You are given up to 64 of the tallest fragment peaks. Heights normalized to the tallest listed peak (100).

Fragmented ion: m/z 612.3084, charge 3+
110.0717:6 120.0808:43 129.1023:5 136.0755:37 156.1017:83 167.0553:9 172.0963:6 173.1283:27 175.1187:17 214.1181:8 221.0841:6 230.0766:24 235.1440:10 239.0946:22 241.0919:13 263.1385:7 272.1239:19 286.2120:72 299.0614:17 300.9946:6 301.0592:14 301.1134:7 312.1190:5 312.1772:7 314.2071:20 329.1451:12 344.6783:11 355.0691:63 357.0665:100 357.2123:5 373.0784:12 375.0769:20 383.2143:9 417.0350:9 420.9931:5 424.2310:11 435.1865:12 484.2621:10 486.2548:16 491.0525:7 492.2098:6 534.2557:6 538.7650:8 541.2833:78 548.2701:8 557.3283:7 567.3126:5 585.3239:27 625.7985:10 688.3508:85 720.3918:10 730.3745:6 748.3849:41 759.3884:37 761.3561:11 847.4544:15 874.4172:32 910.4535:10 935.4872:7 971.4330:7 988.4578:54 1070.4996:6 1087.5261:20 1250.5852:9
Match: K[+72.0211]LGDVYVNDAFGTAHR (confidence 55%)
Peak annotations: 688.3508 = y6, 541.2833 = y5, 286.2120 = a2, 988.4578 = y9, 120.0808 = imm. F, 748.3849 = b6, 759.3884 = y7, 136.0755 = imm. Y, 874.4172 = y8, 585.3239 = b5, 173.1283 = a1, 230.0766 = internal-ND, 314.2071 = b2, 1087.5261 = y10, 272.1239 = internal-GDV, 175.1187 = y1, 486.2548 = b4, 847.4544 = b7, 435.1865 = internal-GDVY, 329.1451 = internal-VND, 344.6783 = y6(2+), 761.3561 = y14(2+), 424.2310 = b7(2+), 720.3918 = a6, 235.1440 = internal-VY-CO, 484.2621 = y4, 625.7985 = y11(2+), 383.2143 = y3, 1250.5852 = y11, 214.1181 = internal-VN, 538.7650 = b9(2+), 301.1134 = internal-NDA, 312.1772 = y2, 557.3283 = a5, 263.1385 = internal-VY, 971.4330 = y9-NH3, 492.2098 = internal-YVND, 730.3745 = b6-H2O, 110.0717 = imm. H, 1070.4996 = y10-NH3, 567.3126 = b5-H2O

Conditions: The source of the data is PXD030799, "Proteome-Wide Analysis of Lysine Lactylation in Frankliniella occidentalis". The sample under study is from Frankliniella sp. BIOUG14947-G11. The sample: material: whole insect; extract: anti-lactyllysine immunoaffinity enrichment. The proteins underwent trypsin digestion. Fragmentation: HCD; instrument: Q Exactive HF.